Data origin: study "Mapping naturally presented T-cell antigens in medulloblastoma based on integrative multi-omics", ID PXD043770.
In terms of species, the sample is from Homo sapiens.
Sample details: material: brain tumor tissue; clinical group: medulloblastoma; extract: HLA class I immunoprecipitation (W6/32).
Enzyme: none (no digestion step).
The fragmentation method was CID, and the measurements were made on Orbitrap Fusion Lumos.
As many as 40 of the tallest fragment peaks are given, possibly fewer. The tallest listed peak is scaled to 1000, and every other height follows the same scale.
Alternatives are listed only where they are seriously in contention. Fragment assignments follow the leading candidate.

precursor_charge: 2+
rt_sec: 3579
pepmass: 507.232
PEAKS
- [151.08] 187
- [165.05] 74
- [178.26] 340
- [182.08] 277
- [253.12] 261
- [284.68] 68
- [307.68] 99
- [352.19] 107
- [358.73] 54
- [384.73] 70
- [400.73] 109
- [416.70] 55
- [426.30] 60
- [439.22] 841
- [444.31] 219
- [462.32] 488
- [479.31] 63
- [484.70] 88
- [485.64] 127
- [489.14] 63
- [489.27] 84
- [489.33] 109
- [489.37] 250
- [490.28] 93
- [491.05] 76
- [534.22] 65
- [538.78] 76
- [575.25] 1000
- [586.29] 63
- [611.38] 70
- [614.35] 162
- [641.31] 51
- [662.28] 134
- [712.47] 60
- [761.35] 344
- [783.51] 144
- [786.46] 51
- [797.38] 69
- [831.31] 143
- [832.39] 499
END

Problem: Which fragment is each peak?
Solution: 182.08 y(1), 253.12 y(2), 352.19 y(3), 439.22 y(4), 586.29 y(5), 797.38 y(7), 575.25 b(5), 662.28 b(6), 761.35 b(7), 832.39 b(8)

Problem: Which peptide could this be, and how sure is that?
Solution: SEPNFSVAY [99%]